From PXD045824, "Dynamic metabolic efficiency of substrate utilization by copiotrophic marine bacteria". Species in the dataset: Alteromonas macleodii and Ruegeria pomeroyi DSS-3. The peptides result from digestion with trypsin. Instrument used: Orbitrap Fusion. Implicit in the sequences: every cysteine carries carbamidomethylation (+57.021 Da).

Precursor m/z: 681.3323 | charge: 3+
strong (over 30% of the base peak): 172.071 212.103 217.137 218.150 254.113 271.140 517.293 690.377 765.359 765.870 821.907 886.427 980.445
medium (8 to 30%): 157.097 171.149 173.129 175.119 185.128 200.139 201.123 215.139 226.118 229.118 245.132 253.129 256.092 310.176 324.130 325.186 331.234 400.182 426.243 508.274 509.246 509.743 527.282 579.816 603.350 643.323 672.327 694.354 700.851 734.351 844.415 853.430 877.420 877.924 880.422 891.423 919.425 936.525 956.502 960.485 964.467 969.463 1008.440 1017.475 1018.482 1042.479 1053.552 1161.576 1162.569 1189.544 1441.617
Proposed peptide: NGVEIEDREFYSGGSALAK (prob. 0.99)
Mods: none
Chemical formula: C88H136N24O32
Precursor error: -0.1 ppm
Matched intensity: 49%
Cleavages seen: 12 of 18
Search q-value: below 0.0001
Species: Ruegeria pomeroyi
Peak assignments: 157.097 -> int(GV), 172.071 -> b2, 185.128 -> int(AL), 200.139 -> y2-H2O, 201.123 -> y2-NH3, 218.150 -> y2, 229.118 -> int(VE), 253.129 -> b3-H2O, 254.113 -> b3-NH3, 271.140 -> b3, 331.234 -> y3, 400.182 -> b4, 603.350 -> y7, 643.323 -> y12^2, 690.377 -> y8, 765.359 -> y14^2, 821.907 -> y15^2, 877.420 -> y16-H2O^2, 877.924 -> y16-H2O^2+i, 886.427 -> y16^2, 964.467 -> y18^2, 1042.479 -> b9, 1189.544 -> b10